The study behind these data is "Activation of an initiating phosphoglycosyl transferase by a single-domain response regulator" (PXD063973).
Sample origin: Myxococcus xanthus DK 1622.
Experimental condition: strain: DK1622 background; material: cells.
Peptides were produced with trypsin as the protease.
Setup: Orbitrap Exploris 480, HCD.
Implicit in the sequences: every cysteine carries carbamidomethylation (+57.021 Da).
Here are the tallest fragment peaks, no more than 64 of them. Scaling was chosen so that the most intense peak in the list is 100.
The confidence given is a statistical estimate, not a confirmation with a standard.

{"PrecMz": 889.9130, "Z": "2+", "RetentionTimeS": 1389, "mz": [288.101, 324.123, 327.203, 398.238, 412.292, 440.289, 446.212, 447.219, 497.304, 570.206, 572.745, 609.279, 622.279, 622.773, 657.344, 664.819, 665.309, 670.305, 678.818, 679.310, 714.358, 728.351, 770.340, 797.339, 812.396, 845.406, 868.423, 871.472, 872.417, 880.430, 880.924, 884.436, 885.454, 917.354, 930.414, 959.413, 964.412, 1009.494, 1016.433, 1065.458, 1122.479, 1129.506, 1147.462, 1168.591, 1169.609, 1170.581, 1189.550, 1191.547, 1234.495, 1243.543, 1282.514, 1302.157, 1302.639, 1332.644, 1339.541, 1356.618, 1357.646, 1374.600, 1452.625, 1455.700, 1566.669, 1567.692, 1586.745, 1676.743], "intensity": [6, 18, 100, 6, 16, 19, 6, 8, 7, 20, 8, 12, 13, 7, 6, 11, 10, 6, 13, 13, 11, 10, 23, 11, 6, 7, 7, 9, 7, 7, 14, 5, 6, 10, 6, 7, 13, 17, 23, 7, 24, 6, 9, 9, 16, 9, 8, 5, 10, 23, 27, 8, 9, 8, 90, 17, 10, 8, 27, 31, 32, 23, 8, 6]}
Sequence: LVNLGCGTGHPSYVMSS
How sure: 99%
Chemical formula: C75H119N21O25S2; Precursor error: -0.7 ppm; Bonds covered: 12 of 16; Source protein: Adenosylhomocysteinase (ahcY, Q1CY84); Position in protein: 387-403; Species: Myxococcus xanthus; Neutral mass: 1777.811 Da; Cleavage: one end was not made by the enzyme
Fragment ions:
y3 324.123
b3 327.203
a4 412.292
b4 440.289
int. PSYV 447.219
b5 497.304
b6 657.344
b13-17^2 670.305
b13^2 678.818
b7 714.358
b14^2 728.351
y7 770.340
b9 872.417
parent-18^2 880.924
y9 964.412
b10 1009.494
y10 1065.458
y11 1122.479
y12 1282.514
y13 1339.541
b13 1356.618
y14 1452.625
b14 1455.700
y15 1566.669
b15 1586.745